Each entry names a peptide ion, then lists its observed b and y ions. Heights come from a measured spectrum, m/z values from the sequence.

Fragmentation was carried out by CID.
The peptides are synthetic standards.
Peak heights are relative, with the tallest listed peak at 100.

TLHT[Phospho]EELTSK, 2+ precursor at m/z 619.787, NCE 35
215.139 : 1 [b2]
234.145 : 4 [y2]
335.193 : 8 [y3]
352.198 : 7 [b3]
448.277 : 9 [y4]
512.721 : 100 [y8(2+)]
569.263 : 5 [y9(2+)]
577.319 : 10 [y5]
662.255 : 3 [b5]
706.362 : 5 [y6]
791.297 : 6 [b6]
887.376 : 7 [y7]
904.381 : 4 [b7]
1005.429 : 2 [b8]
1024.435 : 5 [y8]

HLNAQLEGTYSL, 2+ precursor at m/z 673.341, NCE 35
219.134 : 11 [y2]
251.150 : 5 [b2]
339.190 : 1 [b6(2+)]
365.193 : 2 [b3]
382.197 : 11 [y3]
403.711 : 2 [b7(2+)]
432.222 : 4 [b8(2+)]
436.230 : 3 [b4]
482.746 : 3 [b9(2+)]
483.245 : 4 [y4]
540.266 : 28 [y5]
564.289 : 37 [b5]
607.794 : 100 [b11(2+)]
677.373 : 1 [b6]
782.393 : 13 [y7]
806.416 : 38 [b7]
863.437 : 5 [b8]
910.452 : 3 [y8]
964.485 : 29 [b9]
981.489 : 4 [y9]
1127.548 : 40 [b10]
1214.580 : 2 [b11]

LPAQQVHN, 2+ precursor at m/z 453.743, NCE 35
211.144 : 5 [b2]
270.120 : 5 [y2]
282.181 : 2 [b3]
348.675 : 3 [y6(2+)]
369.188 : 4 [y3]
387.716 : 26 [b7(2+)]
397.201 : 100 [y7(2+)]
410.240 : 3 [b4]
497.247 : 5 [y4]
625.305 : 4 [y5]
637.367 : 6 [b6]
696.342 : 17 [y6]
774.426 : 4 [b7]
793.395 : 4 [y7]

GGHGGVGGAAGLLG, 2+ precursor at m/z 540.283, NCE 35
189.123 : 7 [y2]
359.229 : 2 [y4]
389.683 : 2 [b11(2+)]
430.266 : 2 [y5]
446.225 : 41 [b12(2+)]
465.220 : 4 [b6]
483.262 : 3 [y12(2+)]
501.303 : 5 [y6]
502.767 : 100 [b13(2+)]
522.242 : 10 [b7]
615.346 : 2 [y8]
650.300 : 4 [b9]
721.338 : 6 [b10]
778.359 : 4 [b11]
891.443 : 34 [b12]

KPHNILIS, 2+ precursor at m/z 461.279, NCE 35
219.134 : 5 [y2]
226.155 : 8 [b2]
352.216 : 14 [b6(2+)]
408.758 : 100 [b7(2+)]
590.341 : 3 [b5]
696.404 : 9 [y6]
703.425 : 17 [b6]
816.509 : 4 [b7]

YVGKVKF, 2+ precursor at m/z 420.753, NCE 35
166.086 : 9 [y1]
263.139 : 22 [b2]
289.687 : 2 [y5(2+)]
294.181 : 3 [y2]
320.160 : 1 [b3]
338.213 : 4 [b6(2+)]
339.221 : 3 [y6(2+)]
393.250 : 4 [y3]
448.255 : 2 [b4]
547.324 : 5 [b5]
578.366 : 100 [y5]
675.419 : 8 [b6]
677.434 : 7 [y6]

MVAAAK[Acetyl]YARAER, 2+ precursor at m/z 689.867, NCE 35
231.116 : 16 [b2]
302.153 : 27 [b3]
304.162 : 7 [y2]
307.670 : 2 [b6(2+)]
373.190 : 13 [b4]
375.199 : 26 [y3]
383.204 : 4 [y6(2+)]
389.202 : 5 [b7(2+)]
444.228 : 16 [b5]
468.257 : 12 [y7(2+)]
502.771 : 23 [b9(2+)]
503.775 : 16 [y8(2+)]
531.300 : 14 [y4]
538.289 : 7 [b10(2+)]
539.294 : 27 [y9(2+)]
574.812 : 47 [y10(2+)]
602.337 : 48 [y5]
614.333 : 23 [b6]
624.346 : 18 [y11(2+)]
765.400 : 17 [y6]
777.396 : 12 [b7]
848.433 : 8 [b8]
935.506 : 11 [y7]
1004.535 : 23 [b9]
1006.543 : 16 [y8]
1075.572 : 8 [b10]
1077.580 : 10 [y9]
1148.617 : 5 [y10]
1204.614 : 100 [b11]

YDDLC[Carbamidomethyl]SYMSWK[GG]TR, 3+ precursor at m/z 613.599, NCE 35
175.119 : 2 [y1]
259.656 : 2 [y3(2+)]
276.167 : 22 [y2]
279.098 : 26 [b2]
352.696 : 10 [y4(2+)]
394.124 : 22 [b3]
396.212 : 16 [y5(2+)]
461.732 : 21 [y6(2+)]
507.209 : 64 [b4]
518.305 : 53 [y3]
543.263 : 10 [y7(2+)]
586.779 : 34 [y8(2+)]
667.239 : 92 [b5]
704.384 : 31 [y4]
723.337 : 35 [y10(2+)]
754.271 : 10 [b6]
780.850 : 100 [y11(2+)]
791.416 : 51 [y5]
832.840 : 2 [b12(2+)]
838.364 : 39 [y12(2+)]
917.335 : 19 [b7]
922.456 : 18 [y6]
1048.375 : 9 [b8]
1085.520 : 2 [y7]
1135.407 : 3 [b9]
1172.552 : 3 [y8]

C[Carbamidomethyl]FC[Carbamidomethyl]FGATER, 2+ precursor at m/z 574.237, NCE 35
175.119 : 6 [y1]
304.162 : 7 [y2]
308.106 : 26 [b2]
405.209 : 20 [y3]
420.687 : 7 [y7(2+)]
468.137 : 36 [b3]
476.246 : 11 [y4]
494.221 : 3 [y8(2+)]
533.268 : 57 [y5]
615.205 : 10 [b4]
672.227 : 3 [b5]
680.336 : 58 [y6]
743.264 : 6 [b6]
840.367 : 100 [y7]
844.312 : 2 [b7]
973.354 : 6 [b8]
987.435 : 2 [y8]

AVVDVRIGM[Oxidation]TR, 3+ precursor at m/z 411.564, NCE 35
171.113 : 8 [b2]
270.181 : 1 [b3]
385.208 : 1 [b4]
424.742 : 8 [y7(2+)]
479.263 : 1 [b9(2+)]
482.256 : 12 [y8(2+)]
531.790 : 100 [y9(2+)]

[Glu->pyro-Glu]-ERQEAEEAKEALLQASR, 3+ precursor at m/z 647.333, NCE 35
262.151 : 6 [y2]
263.124 : 3 [b4(2+)]
268.140 : 6 [b2]
298.643 : 1 [b5(2+)]
333.188 : 15 [y3]
363.164 : 1 [b6(2+)]
379.730 : 1 [y7(2+)]
396.199 : 3 [b3]
427.686 : 3 [b7(2+)]
444.251 : 8 [y8(2+)]
461.247 : 48 [y4]
463.204 : 3 [b8(2+)]
508.298 : 21 [y9(2+)]
525.242 : 15 [b4]
527.252 : 4 [b9(2+)]
543.817 : 32 [y10(2+)]
574.331 : 90 [y5]
591.773 : 35 [b10(2+)]
596.279 : 20 [b5]
608.338 : 12 [y11(2+)]
627.291 : 31 [b11(2+)]
672.859 : 2 [y12(2+)]
683.833 : 9 [b12(2+)]
687.415 : 59 [y6]
708.378 : 13 [y13(2+)]
725.321 : 46 [b6]
740.376 : 10 [b13(2+)]
758.452 : 90 [y7]
772.899 : 2 [y14(2+)]
804.405 : 7 [b14(2+)]
836.929 : 5 [y15(2+)]
839.923 : 6 [b15(2+)]
854.364 : 91 [b7]
883.439 : 4 [b16(2+)]
887.495 : 100 [y8]
925.401 : 99 [b8]
1015.589 : 8 [y9]
1053.496 : 19 [b9]
1086.627 : 2 [y10]
1182.539 : 2 [b10]

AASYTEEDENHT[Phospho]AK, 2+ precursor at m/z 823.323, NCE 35
393.177 : 2 [b4]
399.164 : 8 [y3]
447.671 : 1 [y7(2+)]
494.225 : 6 [b5]
536.223 : 8 [y4]
576.714 : 4 [y9(2+)]
623.267 : 7 [b6]
624.244 : 2 [b11(2+)]
627.238 : 23 [y10(2+)]
650.266 : 19 [y5]
708.769 : 33 [y11(2+)]
714.751 : 4 [b12(2+)]
750.270 : 85 [b13(2+)]
752.310 : 100 [b7]
779.308 : 32 [y6]
787.804 : 23 [y13(2+)]
867.337 : 20 [b8]
894.335 : 27 [y7]
996.379 : 4 [b9]
1023.378 : 14 [y8]
1110.422 : 3 [b10]
1152.421 : 24 [y9]
1247.481 : 21 [b11]
1253.468 : 30 [y10]
1416.531 : 4 [y11]
1428.495 : 3 [b12]
1499.532 : 16 [b13]
1503.563 : 4 [y12]

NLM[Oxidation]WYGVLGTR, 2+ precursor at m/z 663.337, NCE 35
228.134 : 13 [b2]
276.167 : 6 [y2]
333.188 : 42 [y3]
375.170 : 34 [b3]
446.272 : 61 [y4]
476.256 : 2 [y8(2+)]
545.341 : 13 [y5]
549.774 : 83 [y9(2+)]
561.249 : 23 [b4]
602.362 : 100 [y6]
606.316 : 13 [y10(2+)]
724.312 : 45 [b5]
765.425 : 73 [y7]
781.334 : 6 [b6]
880.402 : 30 [b7]
951.505 : 100 [y8]
993.486 : 27 [b8]
1050.508 : 5 [b9]
1098.540 : 60 [y9]
1151.555 : 3 [b10]

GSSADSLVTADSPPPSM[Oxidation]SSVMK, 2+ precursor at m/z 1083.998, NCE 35
418.157 : 8 [b5]
464.254 : 3 [y4]
505.189 : 2 [b6]
551.286 : 14 [y5]
582.275 : 5 [y11(2+)]
618.273 : 15 [b7]
675.307 : 4 [y13(2+)]
698.321 : 7 [y6]
717.341 : 35 [b8]
725.831 : 3 [y14(2+)]
775.365 : 10 [y15(2+)]
785.353 : 6 [y7]
818.389 : 19 [b9]
831.907 : 3 [y16(2+)]
875.424 : 12 [y17(2+)]
882.406 : 25 [y8]
889.426 : 23 [b10]
932.937 : 15 [y18(2+)]
968.456 : 13 [y19(2+)]
979.459 : 44 [y9]
1004.453 : 36 [b11]
1011.972 : 13 [y20(2+)]
1055.488 : 26 [y21(2+)]
1076.511 : 82 [y10]
1091.485 : 5 [b12]
1163.543 : 78 [y11]
1188.538 : 21 [b13]
1278.570 : 74 [y12]
1285.591 : 5 [b14]
1349.608 : 50 [y13]
1382.643 : 2 [b15]
1450.655 : 100 [y14]
1469.675 : 4 [b16]
1549.724 : 23 [y15]
1616.711 : 5 [b17]
1662.808 : 5 [y16]
1703.743 : 1 [b18]
1749.840 : 2 [y17]
1889.843 : 12 [b20]